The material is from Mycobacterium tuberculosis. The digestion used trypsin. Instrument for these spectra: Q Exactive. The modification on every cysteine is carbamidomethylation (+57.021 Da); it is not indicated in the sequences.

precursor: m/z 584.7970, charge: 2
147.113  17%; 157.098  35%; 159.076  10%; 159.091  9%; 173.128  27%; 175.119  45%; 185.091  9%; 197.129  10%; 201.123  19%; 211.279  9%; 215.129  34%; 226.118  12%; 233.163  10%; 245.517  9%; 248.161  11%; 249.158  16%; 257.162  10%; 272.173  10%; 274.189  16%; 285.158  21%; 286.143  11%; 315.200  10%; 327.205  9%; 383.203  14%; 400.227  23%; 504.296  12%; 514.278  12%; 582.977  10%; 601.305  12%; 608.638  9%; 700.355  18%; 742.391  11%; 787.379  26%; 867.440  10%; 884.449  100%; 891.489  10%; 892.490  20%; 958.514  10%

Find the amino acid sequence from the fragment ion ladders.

Converting the precursor at m/z 584.7970 (2+) to neutral mass gives 1167.579 Da.

For the y series, read from the C-terminus and start from water plus a proton (19.018):
y1 175.119: +156.101 = R
y3 400.227: +225.108 = a gap, perhaps P + Q
y4 514.278: +114.051 = N
y5 700.355: +186.077 = W
y6 787.379: +87.024 = S
y7 884.449: +97.070 = P
Gap between the last y ion and the whole peptide (MH+): 284.14 = a gap, perhaps F + H

b ladder, starting at 1.007 for a proton, read from the N-terminus:
b? 157.098: +156.091 = a gap, perhaps R, or G + V
b? 285.158: +128.060 = Q

These steps get as far as (156.091 Da)QPSWN(225.108 Da)R, leaving the gaps open.

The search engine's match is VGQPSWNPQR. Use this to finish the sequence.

The gap of 156.091 is VG, calculated 156.090.
The gap of 225.108 is PQ, calculated 225.111.
The peptide's calculated mass is 1167.579 Da.

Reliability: 0.99
Interpreted peaks: [(157.098, "b2"), (159.091, "imm(W)"), (175.119, "y1"), (185.091, "PS internal"), (226.118, "QP internal"), (257.162, "a3"), (285.158, "b3"), (383.203, "y3-17"), (400.227, "y3"), (514.278, "y4"), (700.355, "y5"), (787.379, "y6"), (884.449, "y7")]